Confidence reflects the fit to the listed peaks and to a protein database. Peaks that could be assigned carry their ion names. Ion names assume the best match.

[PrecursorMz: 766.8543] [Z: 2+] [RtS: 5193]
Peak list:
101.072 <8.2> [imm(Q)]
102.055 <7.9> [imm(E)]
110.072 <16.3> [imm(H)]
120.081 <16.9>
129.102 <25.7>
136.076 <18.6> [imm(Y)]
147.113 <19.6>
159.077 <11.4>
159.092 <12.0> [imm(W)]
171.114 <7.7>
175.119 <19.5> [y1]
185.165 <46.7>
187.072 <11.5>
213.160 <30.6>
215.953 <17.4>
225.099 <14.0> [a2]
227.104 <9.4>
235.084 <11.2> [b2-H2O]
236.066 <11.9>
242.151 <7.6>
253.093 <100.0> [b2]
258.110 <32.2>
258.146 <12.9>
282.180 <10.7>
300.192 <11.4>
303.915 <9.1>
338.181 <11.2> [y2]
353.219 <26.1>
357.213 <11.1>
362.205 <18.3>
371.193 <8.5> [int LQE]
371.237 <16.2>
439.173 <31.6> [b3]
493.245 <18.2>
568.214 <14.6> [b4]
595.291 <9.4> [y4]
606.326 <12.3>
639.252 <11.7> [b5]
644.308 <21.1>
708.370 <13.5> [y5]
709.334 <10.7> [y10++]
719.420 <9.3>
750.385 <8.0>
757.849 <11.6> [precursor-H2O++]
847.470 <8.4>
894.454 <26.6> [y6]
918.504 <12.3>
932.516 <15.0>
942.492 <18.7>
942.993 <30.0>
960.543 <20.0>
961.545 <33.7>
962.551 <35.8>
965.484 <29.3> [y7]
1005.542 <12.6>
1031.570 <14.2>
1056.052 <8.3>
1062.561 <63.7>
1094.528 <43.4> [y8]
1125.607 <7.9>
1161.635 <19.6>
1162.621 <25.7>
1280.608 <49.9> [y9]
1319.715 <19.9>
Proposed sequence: DHWEAWLQEYR
Confidence: probable
Mods: none | Calculated mass: 1531.6844 Da | Error: +6.3 ppm | Explained intensity: 38% | Cleavages seen: 9 of 10 | Source protein: Protein adenylyltransferase SelO, mitochondrial (Selenoo, Q9DBC0) | Species: Mus musculus | Observed mass: 1531.694 Da

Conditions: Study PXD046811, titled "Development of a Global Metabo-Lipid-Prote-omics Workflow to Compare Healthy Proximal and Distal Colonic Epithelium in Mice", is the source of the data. Taxonomy: Mus musculus. Digestion enzyme: trypsin. These are HCD spectra acquired on Q Exactive HF-X.